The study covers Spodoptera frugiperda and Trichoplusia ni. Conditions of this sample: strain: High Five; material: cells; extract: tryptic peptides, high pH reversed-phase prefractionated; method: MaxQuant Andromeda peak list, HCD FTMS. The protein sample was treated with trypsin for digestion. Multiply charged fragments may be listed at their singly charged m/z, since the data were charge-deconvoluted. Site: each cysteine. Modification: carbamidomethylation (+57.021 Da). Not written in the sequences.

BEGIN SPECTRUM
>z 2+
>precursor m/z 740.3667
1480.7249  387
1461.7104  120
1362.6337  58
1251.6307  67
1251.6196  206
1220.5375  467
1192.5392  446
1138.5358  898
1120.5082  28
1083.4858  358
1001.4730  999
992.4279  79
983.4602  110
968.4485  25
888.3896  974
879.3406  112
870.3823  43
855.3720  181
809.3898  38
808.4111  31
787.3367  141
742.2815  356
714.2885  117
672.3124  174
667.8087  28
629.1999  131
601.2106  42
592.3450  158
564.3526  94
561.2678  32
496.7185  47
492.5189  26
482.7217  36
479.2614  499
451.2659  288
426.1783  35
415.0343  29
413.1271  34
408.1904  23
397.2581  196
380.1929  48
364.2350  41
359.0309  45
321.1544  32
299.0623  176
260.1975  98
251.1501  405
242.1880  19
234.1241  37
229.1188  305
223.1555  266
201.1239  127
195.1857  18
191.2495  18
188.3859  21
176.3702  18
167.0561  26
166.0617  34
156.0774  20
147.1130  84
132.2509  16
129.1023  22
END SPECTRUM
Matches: {"VELHITDCDHIK": 0.99}
Theoretical neutral mass: 1478.7188 Da | Share of listed intensity explained: 76% | Bonds covered: 10 of 11 | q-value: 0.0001 | Protein: Uncharacterized protein LOC113494674 (LOC113494674, A0A7E5VKN5) | Order not fixed by the main ion series: V1-E2
Ion assignments: {"y1-18": 129.10, "y1": 147.11, "a2": 201.12, "internal LH-28": 223.16, "b2": 229.12, "y2-18": 242.19, "internal LH": 251.15, "y2": 260.20, "internal LHI": 364.24, "internal ELH": 380.19, "y3": 397.26, "internal CDH": 413.13, "a4": 451.27, "b4": 479.26, "a5": 564.35, "b5": 592.35, "y5": 672.31, "y6": 787.34, "b7": 808.41, "y7-18": 870.38, "y7": 888.39, "b8": 968.45, "y8-18": 983.46, "y8": 1001.47, "b9": 1083.49, "y9-18": 1120.51, "y9": 1138.54, "a10": 1192.54, "b10": 1220.54, "y10": 1251.62, "y11-18": 1362.63}